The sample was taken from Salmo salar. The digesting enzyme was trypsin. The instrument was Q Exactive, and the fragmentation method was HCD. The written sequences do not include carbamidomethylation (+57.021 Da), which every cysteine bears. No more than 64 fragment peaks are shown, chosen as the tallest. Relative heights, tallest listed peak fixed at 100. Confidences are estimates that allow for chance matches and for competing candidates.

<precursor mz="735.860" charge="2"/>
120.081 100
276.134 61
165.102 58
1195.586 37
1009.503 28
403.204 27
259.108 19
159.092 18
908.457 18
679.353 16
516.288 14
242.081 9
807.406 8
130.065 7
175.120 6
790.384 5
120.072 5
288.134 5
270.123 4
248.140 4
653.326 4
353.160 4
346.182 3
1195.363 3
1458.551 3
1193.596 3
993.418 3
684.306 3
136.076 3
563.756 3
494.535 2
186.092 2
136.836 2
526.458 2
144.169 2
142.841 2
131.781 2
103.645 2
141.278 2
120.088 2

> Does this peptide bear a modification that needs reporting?
No.

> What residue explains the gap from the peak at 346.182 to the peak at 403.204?
Gap: 57.022 | Match: glycine (G) | Residue mass: 57.021

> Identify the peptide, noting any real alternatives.
FQWTTQYIGGNR, very strong, 99%

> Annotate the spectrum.
mz,ion
120.081,F immonium
136.076,Y immonium
159.092,W immonium
175.120,y1
248.140,a2
259.108,b2-NH3
270.123,int(WT-H2O)
276.134,b2
288.134,int(WT)
346.182,y3
403.204,y4
516.288,y5
653.326,y11-H2O(2+)
679.353,y6
790.384,y7-NH3
807.406,y7
908.457,y8
1009.503,y9
1195.586,y10

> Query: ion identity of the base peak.
Ion: F immonium. m/z: 120.081. Corresponds to the immonium ion of phenylalanine.

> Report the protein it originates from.
Uncharacterized protein si:ch1073-126c3.2 (si:ch1073-126c3.2, A0A1S3SDM0), residues 148 to 159.